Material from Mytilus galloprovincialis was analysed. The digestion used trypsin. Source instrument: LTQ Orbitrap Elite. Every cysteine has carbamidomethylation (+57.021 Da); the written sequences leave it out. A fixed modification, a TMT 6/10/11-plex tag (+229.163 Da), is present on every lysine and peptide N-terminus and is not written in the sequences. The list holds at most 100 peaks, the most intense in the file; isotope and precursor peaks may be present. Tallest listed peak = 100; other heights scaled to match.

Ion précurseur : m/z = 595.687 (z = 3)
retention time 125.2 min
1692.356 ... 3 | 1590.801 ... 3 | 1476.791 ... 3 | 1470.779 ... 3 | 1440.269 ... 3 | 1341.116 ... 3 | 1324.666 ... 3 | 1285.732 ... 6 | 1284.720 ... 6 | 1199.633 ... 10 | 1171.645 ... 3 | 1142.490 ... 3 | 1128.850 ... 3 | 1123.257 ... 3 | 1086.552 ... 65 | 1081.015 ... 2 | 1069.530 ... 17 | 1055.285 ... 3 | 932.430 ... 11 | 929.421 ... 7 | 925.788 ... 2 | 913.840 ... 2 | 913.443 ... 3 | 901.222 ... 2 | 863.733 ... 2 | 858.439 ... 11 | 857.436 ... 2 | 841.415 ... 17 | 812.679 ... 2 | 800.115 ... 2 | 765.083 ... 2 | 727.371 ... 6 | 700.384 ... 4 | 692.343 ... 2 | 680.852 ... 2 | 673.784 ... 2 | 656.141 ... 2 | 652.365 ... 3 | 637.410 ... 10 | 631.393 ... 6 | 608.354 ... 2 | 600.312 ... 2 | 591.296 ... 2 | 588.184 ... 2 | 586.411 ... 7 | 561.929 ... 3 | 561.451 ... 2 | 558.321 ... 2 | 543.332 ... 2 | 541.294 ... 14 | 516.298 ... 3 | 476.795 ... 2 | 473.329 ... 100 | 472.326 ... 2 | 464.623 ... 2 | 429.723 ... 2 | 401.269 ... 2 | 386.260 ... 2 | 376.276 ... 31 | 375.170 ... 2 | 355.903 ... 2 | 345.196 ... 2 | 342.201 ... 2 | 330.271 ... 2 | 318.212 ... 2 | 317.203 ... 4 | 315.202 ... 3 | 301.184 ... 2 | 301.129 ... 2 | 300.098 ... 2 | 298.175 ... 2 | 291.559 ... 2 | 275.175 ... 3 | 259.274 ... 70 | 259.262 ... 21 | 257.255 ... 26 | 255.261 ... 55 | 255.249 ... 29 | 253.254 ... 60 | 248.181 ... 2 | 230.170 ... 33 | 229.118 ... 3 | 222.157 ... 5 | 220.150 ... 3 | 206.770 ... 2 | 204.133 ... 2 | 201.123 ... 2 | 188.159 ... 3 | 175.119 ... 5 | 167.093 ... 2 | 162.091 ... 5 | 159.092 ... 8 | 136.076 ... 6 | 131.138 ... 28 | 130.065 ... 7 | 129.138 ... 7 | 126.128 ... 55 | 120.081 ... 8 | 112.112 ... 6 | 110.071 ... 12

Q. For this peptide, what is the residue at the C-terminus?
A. Lysine (K)

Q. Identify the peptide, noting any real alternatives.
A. {"GRDWNIDLIPK": "secure, 99%"}

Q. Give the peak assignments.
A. tag reporter (126.128); tag reporter (129.138); tag reporter (131.138); W immonium (159.092); whole tag (230.170); internal-IDL (342.201); y1 (376.276); b5^2 (429.723); y2 (473.329); b3-NH3 (541.294); b3 (558.321); y3 (586.411); b4-NH3 (727.371); b5-NH3 (841.415); b5 (858.439); b7-NH3 (1069.530); b7 (1086.552); a8 (1171.645); b8 (1199.633)

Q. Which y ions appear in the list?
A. y1, y2 and y3.